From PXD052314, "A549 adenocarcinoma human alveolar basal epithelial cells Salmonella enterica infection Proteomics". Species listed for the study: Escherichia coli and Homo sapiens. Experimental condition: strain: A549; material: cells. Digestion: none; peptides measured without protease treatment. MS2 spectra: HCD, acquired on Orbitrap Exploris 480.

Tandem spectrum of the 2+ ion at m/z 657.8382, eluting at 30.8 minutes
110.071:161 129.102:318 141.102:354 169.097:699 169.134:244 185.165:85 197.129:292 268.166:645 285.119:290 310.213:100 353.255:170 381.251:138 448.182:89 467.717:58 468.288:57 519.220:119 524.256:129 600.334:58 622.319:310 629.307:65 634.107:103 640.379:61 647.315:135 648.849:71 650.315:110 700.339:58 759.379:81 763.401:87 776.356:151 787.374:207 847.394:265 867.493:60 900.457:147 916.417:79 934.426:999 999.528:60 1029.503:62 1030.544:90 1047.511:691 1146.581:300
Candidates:
1) APVISAEKAYHE	0.99
Elemental formula: C59H91N15O19
Theoretical neutral mass: 1313.6616 Da
Precursor mass error: +0.2 ppm
Explained intensity: 81%
Cleavages seen: 10 of 11
Residues whose order the peaks leave open: H11-E12
Fragment annotation:
immonium H 110.071
a2 141.102
b2 169.097
PV-CO internal 169.134
PV internal 197.129
b3 268.166
y2 285.119
PVI internal 310.213
a4 353.255
b4 381.251
y3 448.182
y8²⁺ 467.717
y4 519.220
y9²⁺ 524.256
y11²⁺ 622.319
y5-H2O 629.307
y5 647.315
y6 776.356
y7 847.394
b9 867.493
y8-H2O 916.417
y8 934.426
y9-H2O 1029.503
y9 1047.511
y10 1146.581